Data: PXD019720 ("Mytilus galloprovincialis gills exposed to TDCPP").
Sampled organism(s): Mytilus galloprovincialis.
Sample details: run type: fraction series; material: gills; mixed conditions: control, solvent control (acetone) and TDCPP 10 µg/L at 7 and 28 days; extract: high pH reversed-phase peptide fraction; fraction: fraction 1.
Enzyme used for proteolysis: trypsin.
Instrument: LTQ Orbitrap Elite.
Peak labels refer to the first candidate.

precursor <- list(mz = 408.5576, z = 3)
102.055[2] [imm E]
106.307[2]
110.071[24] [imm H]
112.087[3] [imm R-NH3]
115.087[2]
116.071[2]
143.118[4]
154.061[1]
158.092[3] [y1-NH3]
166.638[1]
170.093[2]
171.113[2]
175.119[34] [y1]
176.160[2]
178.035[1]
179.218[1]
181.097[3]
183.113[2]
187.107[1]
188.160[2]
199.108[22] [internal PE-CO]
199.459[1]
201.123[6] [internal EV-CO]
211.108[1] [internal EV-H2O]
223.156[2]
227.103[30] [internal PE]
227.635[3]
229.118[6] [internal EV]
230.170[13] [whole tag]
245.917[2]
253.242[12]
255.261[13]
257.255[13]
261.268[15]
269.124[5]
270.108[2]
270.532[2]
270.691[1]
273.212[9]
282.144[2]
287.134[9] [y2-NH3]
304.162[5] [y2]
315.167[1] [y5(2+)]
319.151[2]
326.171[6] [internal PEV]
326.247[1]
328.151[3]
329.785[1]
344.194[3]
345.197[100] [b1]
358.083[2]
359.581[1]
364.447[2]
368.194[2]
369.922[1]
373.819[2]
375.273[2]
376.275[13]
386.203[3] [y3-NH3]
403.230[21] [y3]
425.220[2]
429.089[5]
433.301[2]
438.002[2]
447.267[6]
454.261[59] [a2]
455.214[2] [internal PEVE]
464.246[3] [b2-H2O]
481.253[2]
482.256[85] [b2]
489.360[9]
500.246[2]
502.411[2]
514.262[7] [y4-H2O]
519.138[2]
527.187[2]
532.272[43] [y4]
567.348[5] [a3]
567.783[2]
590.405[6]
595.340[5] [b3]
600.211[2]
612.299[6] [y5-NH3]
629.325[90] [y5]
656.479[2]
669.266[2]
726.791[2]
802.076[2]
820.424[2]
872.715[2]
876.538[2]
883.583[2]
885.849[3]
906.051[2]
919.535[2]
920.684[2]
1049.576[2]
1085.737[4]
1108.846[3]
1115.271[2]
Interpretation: [TMT6plex]-DHIPEVER [near certain, 99%]
Mods: a TMT 6/10/11-plex tag on the N-terminus; Chemical formula: C50[13C]4H87N14[15N]O17; Theoretical neutral mass: 1222.6509 Da; Error: +0.1 ppm; Matched intensity: 72%; Cleavages seen: 7 of 7; Order taken from the database: none